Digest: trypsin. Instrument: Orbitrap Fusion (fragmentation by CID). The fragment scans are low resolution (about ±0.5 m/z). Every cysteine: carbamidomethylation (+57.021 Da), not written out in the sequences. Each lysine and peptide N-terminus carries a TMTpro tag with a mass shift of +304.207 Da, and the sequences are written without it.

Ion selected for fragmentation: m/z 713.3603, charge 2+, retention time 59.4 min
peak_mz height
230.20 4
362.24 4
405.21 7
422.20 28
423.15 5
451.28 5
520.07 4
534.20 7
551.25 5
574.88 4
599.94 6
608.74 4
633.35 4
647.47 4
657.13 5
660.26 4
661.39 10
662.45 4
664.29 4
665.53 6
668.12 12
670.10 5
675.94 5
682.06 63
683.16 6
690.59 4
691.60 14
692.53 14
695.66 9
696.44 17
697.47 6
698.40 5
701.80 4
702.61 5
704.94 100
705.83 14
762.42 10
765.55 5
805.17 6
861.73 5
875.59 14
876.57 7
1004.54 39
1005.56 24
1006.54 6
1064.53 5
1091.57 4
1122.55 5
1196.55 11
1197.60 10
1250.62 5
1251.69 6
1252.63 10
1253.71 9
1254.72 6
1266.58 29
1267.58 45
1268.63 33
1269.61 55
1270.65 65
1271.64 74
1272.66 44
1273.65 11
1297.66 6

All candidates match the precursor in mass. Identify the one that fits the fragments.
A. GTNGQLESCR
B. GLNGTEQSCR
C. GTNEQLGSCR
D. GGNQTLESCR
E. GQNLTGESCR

D, which is GGNQTLESCR.

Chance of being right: 99%
Peak assignments:
422.20 → y3
551.25 → y4
664.29 → y5
1064.53 → y9
362.24 → b1
661.39 → b4
762.42 → b5
875.59 → b6
1004.54 → b7
1091.57 → b8
1251.69 → b9
405.21 → y3-NH3
534.20 → y4-NH3
633.35 → a4
423.15 → y3 iso1
662.45 → b4 iso1
876.57 → b6 iso1
1005.56 → b7 iso1